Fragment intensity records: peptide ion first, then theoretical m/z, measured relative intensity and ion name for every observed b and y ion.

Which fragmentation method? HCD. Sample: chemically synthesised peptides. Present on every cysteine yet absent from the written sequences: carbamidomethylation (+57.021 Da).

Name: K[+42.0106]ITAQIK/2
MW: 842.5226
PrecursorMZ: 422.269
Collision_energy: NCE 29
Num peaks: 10
147.113 32 y1
260.197 34 y2
284.197 22 b2
385.245 10 b3
388.255 12 y3
456.282 7 b4
459.293 12 y4
560.340 100 y5
584.340 6 b5
673.424 24 y6

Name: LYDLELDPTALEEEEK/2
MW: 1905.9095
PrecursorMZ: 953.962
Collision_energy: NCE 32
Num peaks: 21
147.113 3 y1
277.155 19 b2
392.182 87 b3
405.198 5 y3
505.266 9 b4
523.256 2 y9^2
534.241 16 y4
634.308 14 b5
663.283 18 y5
747.392 3 b6
758.375 1 y13^2
847.404 11 y7
862.419 2 b7
948.452 4 y8
1045.505 100 y9
1160.532 38 y10
1273.616 27 y11
1402.658 15 y12
1515.742 5 y13
1630.769 7 y14
1631.769 4 b14

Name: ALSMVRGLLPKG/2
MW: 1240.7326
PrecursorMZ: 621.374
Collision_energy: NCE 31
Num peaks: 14
185.128 10 b2
204.134 9 y2
272.160 4 b3
301.187 62 y3
414.271 4 y4
519.810 1 b10^2
529.313 8 y10^2
585.855 4 y11^2
658.370 2 b6
828.476 13 b8
839.546 3 y8
941.560 100 b9
970.587 2 y9
1057.619 16 y10

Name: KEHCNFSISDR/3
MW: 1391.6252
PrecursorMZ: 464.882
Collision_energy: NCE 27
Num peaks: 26
175.119 24 y1
189.093 1 y3^2
245.635 6 y4^2
258.145 2 b2
278.121 4 b4^2
289.151 3 y5^2
290.146 7 y2
335.142 24 b5^2
362.685 4 y6^2
377.178 100 y3
408.677 37 b6^2
452.193 41 b7^2
490.262 88 y4
499.722 9 y8^2
508.735 5 b8^2
555.234 4 b4
568.251 6 y9^2
577.294 99 y5
609.764 1 b10^2
632.772 3 y10^2
669.277 9 b5
724.362 15 y6
816.346 3 b6
838.405 4 y7
903.378 6 b7
998.436 1 y8

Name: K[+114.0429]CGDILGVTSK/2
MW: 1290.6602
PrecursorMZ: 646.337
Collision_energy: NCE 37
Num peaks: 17
147.113 54 y1
234.145 67 y2
335.193 100 y3
403.176 15 b2
434.261 20 y4
491.282 70 y5
525.268 4 y10^2
575.224 12 b4
604.366 39 y6
688.308 21 b5
717.451 20 y7
801.392 9 b6
832.477 10 y8
858.414 23 b7
889.499 63 y9
957.482 6 b8
1049.530 67 y10